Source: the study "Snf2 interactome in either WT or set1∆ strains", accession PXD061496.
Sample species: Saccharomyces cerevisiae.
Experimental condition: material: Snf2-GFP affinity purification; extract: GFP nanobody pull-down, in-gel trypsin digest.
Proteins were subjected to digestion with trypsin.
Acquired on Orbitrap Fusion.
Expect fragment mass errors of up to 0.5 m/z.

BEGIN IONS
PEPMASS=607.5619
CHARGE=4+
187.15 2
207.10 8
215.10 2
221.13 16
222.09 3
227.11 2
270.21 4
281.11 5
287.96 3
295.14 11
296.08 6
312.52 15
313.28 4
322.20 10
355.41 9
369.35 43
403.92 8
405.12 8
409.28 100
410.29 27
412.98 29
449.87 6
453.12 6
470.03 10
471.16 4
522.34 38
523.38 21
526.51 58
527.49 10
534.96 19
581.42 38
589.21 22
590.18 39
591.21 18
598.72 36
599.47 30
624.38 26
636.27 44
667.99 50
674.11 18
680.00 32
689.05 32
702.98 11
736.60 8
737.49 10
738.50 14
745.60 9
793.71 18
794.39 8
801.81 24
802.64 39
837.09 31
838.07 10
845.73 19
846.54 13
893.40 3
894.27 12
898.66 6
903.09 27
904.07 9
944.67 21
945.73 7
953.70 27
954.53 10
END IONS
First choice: LRPEQLSNIIH[+57.0215]DESDTISFR
Probability correct: 60%
Other possibilities: LRPEQLSNIIHD[+57.0215]ESDTISFR (10%)
Neutral mass: 2426.218 Da
Marked peaks (best match):
322.20 y2
409.28 y3
522.34 y4
738.50 y6
689.05 y11++
745.60 y12++
802.64 y13++
270.21 b2
624.38 b5
369.35 b6++
412.98 b7++
470.03 b8++
526.51 b9++
680.00 b11++
953.70 b16++
636.27 b16+++
702.98 b18+++
944.67 b16-H2O++
737.49 b6 or b12++
845.73 b14++ or y14++
410.29 y3 iso1